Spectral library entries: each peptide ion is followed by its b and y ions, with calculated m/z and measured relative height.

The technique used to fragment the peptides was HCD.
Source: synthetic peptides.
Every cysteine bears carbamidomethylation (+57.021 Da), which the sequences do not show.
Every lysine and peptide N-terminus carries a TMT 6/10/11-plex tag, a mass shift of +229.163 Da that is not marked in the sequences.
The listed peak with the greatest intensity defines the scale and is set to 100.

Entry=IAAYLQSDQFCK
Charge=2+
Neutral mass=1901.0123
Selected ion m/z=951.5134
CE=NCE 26
| peak_mz | Abund % | Ion |
| ----- | ----- | ----- |
| 343.2543 | 100 | b1 |
| 376.2757 | 53 | y1 |
| 414.2914 | 91 | b2 |
| 485.3285 | 100 | b3 |
| 536.3064 | 34 | y2 |
| 648.3918 | 94 | b4 |
| 683.3748 | 25 | y3 |
| 761.4759 | 80 | b5 |
| 811.4333 | 100 | y4 |
| 889.5345 | 60 | b6 |
| 926.4603 | 30 | y5 |
| 976.5665 | 27 | b7 |
| 1013.4924 | 83 | y6 |
| 1091.5934 | 97 | b8 |
| 1141.5509 | 87 | y7 |
| 1219.6520 | 22 | b9 |
| 1254.6350 | 83 | y8 |
| 1366.7205 | 16 | b10 |
| 1417.6984 | 71 | y9 |
| 1488.7355 | 56 | y10 |
| 1559.7726 | 96 | y11 |

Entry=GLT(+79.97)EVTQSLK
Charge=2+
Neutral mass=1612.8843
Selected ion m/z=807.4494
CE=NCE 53
| peak_mz | Abund % | Ion |
| ----- | ----- | ----- |
| 287.1917 | 100 | b1 |
| 376.2757 | 48 | y1 |
| 400.2757 | 35 | b2 |
| 489.3598 | 8 | y2 |
| 576.3918 | 10 | y3 |

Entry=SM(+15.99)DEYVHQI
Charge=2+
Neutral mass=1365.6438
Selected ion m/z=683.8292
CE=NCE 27
| peak_mz | Abund % | Ion |
| ----- | ----- | ----- |
| 260.1605 | 14 | y2 |
| 397.2194 | 35 | y3 |
| 496.2878 | 2 | y4 |
| 554.2526 | 62 | b7(2+) |
| 579.2646 | 8 | b3 |
| 618.2819 | 100 | b8(2+) |
| 659.3511 | 1 | y5 |
| 708.3072 | 5 | b4 |
| 788.3937 | 5 | y6 |
| 871.3705 | 12 | b5 |
| 970.4389 | 47 | b6 |
| 1107.4978 | 18 | b7 |

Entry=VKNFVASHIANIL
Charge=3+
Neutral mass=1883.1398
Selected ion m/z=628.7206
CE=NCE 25
| peak_mz | Abund % | Ion |
| ----- | ----- | ----- |
| 245.1860 | 14 | y2 |
| 359.2289 | 7 | y3 |
| 430.2660 | 7 | y4 |
| 523.8418 | 7 | b5(2+) |
| 559.3604 | 7 | b6(2+) |
| 602.8763 | 29 | b7(2+) |
| 671.4058 | 100 | b8(2+) |
| 727.9478 | 50 | b9(2+) |
| 763.4664 | 50 | b10(2+) |
| 820.4879 | 29 | b11(2+) |

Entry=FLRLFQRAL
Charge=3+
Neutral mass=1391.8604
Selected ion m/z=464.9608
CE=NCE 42
| peak_mz | Abund % | Ion |
| ----- | ----- | ----- |
| 132.1019 | 22 | y1 |
| 203.1390 | 7 | y2 |
| 323.7155 | 40 | b3(2+) |
| 359.2401 | 16 | y3 |
| 377.2386 | 100 | b1 |
| 380.2576 | 14 | b4(2+) |
| 452.2798 | 11 | y7(2+) |
| 453.7918 | 31 | b5(2+) |
| 487.2987 | 35 | y4 |
| 490.3227 | 40 | b2 |
| 508.8218 | 9 | y8(2+) |
| 517.8210 | 32 | b6(2+) |
| 634.3671 | 67 | y5 |
| 747.4512 | 30 | y6 |